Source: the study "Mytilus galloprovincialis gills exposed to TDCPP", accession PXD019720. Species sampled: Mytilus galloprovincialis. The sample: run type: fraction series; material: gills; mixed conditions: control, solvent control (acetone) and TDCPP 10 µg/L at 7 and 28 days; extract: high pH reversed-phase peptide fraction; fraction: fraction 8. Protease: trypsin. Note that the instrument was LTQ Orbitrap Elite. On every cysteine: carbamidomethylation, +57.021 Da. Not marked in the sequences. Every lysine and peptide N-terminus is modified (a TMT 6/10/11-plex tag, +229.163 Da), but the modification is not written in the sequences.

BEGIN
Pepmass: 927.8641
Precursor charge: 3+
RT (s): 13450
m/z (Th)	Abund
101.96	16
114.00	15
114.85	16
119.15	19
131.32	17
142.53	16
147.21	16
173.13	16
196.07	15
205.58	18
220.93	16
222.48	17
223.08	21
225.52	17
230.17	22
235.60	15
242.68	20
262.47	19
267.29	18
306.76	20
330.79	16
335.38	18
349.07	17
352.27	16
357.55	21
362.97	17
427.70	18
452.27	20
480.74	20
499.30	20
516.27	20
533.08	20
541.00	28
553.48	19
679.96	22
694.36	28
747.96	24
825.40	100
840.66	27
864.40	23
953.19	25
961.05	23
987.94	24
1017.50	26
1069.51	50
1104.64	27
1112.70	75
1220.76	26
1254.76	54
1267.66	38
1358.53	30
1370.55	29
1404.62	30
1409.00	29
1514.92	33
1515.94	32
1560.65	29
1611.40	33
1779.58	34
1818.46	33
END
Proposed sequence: TAEYMPFVVFIAAPGIEALKR, 90%
Elemental formula: C126[13C]8H211N27[15N]2O32S
Theoretical neutral mass: 2780.5705 Da
Mass error: -0.0 ppm
Backbone bonds with an ion: 6 of 20
Protein match: MAGUK p55 subfamily member 6 (MGAL_10B005294, A0A8B6DCW7)
Position in protein: 465-485
Order not shown by the fragments: T1-Y4, P6-F7, F10-I11, P14-R21
Marked peaks: 1112.70 y8, 1254.76 y10, 1514.92 y12, 694.36 b4, 825.40 b5, 1069.51 b7, 1267.66 b9, 230.17 cleaved tag